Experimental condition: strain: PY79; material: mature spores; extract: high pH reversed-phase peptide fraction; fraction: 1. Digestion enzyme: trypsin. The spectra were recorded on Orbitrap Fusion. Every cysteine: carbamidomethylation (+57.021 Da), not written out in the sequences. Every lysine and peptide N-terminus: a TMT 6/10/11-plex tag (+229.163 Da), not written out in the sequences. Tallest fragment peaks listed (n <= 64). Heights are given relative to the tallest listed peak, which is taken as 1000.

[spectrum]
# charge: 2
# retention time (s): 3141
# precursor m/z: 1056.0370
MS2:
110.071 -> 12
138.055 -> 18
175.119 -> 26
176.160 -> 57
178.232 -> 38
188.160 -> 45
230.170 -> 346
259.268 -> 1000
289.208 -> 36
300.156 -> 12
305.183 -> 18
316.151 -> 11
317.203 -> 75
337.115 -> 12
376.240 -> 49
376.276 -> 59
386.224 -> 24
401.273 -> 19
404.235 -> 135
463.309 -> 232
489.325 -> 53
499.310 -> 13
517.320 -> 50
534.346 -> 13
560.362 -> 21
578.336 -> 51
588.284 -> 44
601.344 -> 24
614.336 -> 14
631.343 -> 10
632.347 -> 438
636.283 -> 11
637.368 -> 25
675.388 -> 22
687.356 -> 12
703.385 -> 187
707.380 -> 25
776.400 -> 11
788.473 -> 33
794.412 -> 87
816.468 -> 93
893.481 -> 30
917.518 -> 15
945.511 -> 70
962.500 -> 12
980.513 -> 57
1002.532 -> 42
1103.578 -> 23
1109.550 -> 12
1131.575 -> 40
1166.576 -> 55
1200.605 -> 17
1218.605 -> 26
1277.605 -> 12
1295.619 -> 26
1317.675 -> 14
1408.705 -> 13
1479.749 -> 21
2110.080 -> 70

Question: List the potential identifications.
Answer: SSIDALEGESVSEDSK
Certainty: 99%

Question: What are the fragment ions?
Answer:
230.17 → cleaved tag
289.21 → a1+
300.16 → int. IDA
316.15 → int. SID
317.20 → b1+
376.24 → a2+
376.28 → y1+
386.22 → b2-H2O+
404.24 → b2+
463.31 → y2+
489.33 → a3+
499.31 → b3-H2O+
517.32 → b3+
578.34 → y3+
614.34 → b4-H2O+
632.35 → b4+
675.39 → a5+
703.39 → b5+
707.38 → y4+
776.40 → y5-H2O+
788.47 → a6+
794.41 → y5+
816.47 → b6+
893.48 → y6+
917.52 → a7+
945.51 → b7+
962.50 → y7-H2O+
980.51 → y7+
1002.53 → b8+
1103.58 → a9+
1109.55 → y8+
1131.58 → b9+
1166.58 → y9+
1200.61 → b10-H2O+
1218.61 → b10+
1277.61 → y10-H2O+
1295.62 → y10+
1317.68 → b11+
1408.71 → y11+
1479.75 → y12+